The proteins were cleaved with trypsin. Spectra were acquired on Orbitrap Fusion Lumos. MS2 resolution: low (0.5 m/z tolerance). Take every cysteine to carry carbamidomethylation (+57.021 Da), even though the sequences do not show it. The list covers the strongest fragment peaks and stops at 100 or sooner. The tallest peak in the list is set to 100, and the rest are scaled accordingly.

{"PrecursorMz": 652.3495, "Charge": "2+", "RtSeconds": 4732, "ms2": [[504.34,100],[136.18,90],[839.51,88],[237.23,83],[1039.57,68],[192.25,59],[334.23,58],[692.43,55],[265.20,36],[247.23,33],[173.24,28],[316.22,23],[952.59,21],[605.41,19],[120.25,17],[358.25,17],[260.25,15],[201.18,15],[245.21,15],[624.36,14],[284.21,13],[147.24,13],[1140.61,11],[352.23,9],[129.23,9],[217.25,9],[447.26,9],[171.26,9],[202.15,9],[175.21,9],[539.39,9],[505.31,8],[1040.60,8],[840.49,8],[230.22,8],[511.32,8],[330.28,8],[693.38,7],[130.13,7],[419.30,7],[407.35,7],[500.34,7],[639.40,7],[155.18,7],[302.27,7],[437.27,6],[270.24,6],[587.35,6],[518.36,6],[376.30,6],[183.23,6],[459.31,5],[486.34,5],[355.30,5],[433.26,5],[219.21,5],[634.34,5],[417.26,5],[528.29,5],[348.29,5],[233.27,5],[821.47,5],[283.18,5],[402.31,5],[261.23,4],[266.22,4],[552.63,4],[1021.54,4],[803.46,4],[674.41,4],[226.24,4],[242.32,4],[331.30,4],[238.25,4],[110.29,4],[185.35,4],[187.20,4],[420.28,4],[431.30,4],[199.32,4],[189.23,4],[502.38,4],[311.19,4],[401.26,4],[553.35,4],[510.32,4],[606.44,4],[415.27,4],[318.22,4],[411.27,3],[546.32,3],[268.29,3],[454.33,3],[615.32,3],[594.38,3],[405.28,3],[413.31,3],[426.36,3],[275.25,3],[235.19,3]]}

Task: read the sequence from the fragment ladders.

Precursor m/z 652.3495 at 2+ works out to 1302.684 Da neutral mass.

From a start of water plus a proton (19.018), the y ions read from the C-terminal end:
y1 147.24: +128.22 = K/Q
y2 260.25: +113.01 = L/I
y3 407.35: +147.10 = F
y4 504.34: +96.99 = P
y5 605.41: +101.07 = T
y6 692.43: +87.02 = S
y7 839.51: +147.08 = F
y8 952.59: +113.08 = L/I
y9 1039.57: +86.98 = S
y10 1140.61: +101.04 = T
Last y ion to MH+: 163.08 = Y

b series, reading in from the N-terminus, initial value a proton (1.007):
b2 265.20: +264.19 = maybe T + Y; order not shown
b3 352.23: +87.03 = S

The match is YTSLFSTPFLK (calculated mass 1302.686 Da). Telling L from I or K from Q takes more than these masses.

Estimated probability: 0.99
What each peak is: imm F = 120.25 | y1-H2O = 129.23 | y1 = 147.24 | a2 = 237.23 | y2-H2O = 242.32 | b2-H2O = 247.23 | y2 = 260.25 | b2 = 265.20 | b3-H2O = 334.23 | b3 = 352.23 | y3 = 407.35 | a4 = 437.27 | b4-H2O = 447.26 | y4-H2O = 486.34 | y4 = 504.34 | y4 isotope = 505.31 | y5-H2O = 587.35 | b5-H2O = 594.38 | y5 = 605.41 | y5 isotope = 606.44 | y6-H2O = 674.41 | y6 = 692.43 | y6 isotope = 693.38 | y7-H2O = 821.47 | y7 = 839.51 | y7 isotope = 840.49 | y8 = 952.59 | y9-H2O = 1021.54 | y9 = 1039.57 | y9 isotope = 1040.60 | y10 = 1140.61